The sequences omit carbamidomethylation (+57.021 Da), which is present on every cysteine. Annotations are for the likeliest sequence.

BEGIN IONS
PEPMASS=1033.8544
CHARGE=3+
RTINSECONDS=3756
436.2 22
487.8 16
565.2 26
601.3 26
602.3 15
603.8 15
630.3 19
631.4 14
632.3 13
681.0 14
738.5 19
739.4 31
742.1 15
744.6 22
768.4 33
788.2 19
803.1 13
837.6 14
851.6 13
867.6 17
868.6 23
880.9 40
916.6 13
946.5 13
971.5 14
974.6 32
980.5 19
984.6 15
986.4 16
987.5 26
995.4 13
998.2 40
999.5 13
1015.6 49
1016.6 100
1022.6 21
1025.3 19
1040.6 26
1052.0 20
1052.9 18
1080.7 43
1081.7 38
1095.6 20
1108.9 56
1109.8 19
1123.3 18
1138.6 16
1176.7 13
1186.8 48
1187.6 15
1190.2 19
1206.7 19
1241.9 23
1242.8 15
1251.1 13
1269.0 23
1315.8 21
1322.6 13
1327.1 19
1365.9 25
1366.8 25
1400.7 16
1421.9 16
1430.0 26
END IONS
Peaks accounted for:
- y5, 601.3
- y6 +H, 738.5
- y7 +V, 837.6
- y8 +H, 974.6
- y8^2+, 487.8
- y10^2+ +WV, 630.3
- y14^2+, 880.9
- y17^2+ +DLD, 1052.0
- y18^2+ +I, 1108.9
- y18^3+, 739.4
- y20^2+ +GV, 1186.8
- y23^2+ +TEQ, 1365.9
- y24^2+ +Q, 1430.0
- b7-NH3, 768.4
- b9-NH3, 980.5
- b10-NH3, 1095.6
Ranking:
1. QIQTEQGVIDLDGQWEWVHVHPELSR 0.99
Modified residues: none; Chemical formula: C138H207N39O43; Calculated monoisotopic mass: 3098.5210 Da; Precursor mass error: +6.6 ppm; Intensity explained: 30%; Bonds covered: 11 of 25; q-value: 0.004; Taxon: Cutibacterium granulosum; Precursor neutral mass: 3098.541 Da

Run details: Material from Cutibacterium granulosum DSM 20700 was analysed. Protein cleavage by trypsin. MS instrument: Orbitrap Fusion Lumos | fragmentation: CID. Low-resolution MS/MS; allow 0.5 m/z on fragment masses.